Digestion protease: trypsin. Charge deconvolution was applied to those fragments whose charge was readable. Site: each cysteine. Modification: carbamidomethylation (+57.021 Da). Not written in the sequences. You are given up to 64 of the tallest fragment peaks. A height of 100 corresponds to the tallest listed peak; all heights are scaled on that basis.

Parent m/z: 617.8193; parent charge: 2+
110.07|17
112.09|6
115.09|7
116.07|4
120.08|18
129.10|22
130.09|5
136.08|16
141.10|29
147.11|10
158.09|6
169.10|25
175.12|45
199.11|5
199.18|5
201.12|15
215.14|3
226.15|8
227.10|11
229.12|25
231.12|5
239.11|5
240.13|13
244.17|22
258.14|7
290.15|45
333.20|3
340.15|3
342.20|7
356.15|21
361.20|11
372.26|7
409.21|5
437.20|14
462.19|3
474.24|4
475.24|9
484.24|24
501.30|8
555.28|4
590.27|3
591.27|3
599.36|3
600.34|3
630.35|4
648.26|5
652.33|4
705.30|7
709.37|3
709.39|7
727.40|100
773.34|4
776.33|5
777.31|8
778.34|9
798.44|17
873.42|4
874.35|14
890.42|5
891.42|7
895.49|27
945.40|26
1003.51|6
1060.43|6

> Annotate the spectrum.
[(147.11, "y1 +K"), (244.17, "y2 +P"), (372.26, "y3 +K"), (501.30, "y4 +E"), (630.35, "y5 +E"), (727.40, "y6 +P"), (798.44, "y7 +A"), (895.49, "y8 +P"), (340.15, "b3 +[-17.0265]-QDL"), (437.20, "b4 +P"), (129.10, "y1-H2O"), (130.09, "y1-NH3"), (226.15, "y2-H2O"), (709.39, "y6-H2O"), (409.21, "a4"), (356.15, "internal PEE"), (484.24, "internal PEEK"), (652.33, "internal PAPEEK")]

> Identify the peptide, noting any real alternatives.
[-17.0265]-QDLPAPEEKPK, very high, 99%

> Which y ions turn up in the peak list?
y1, y2, y3, y4, y5, y6, y7 and y8.

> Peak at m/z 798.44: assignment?
The peak at m/z 798.44 is y7: the last 7 residues (APEEKPK), charge 1+.

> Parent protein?
97 kDa heat shock protein isoform X1 (LOC118263319, A0A9R0E939, Spodoptera frugiperda), residues 189 to 199 (not unique: other genes encoding it, 3).

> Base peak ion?
m/z 727.40, ion y6, the last 6 residues (PEEKPK), charge 1+.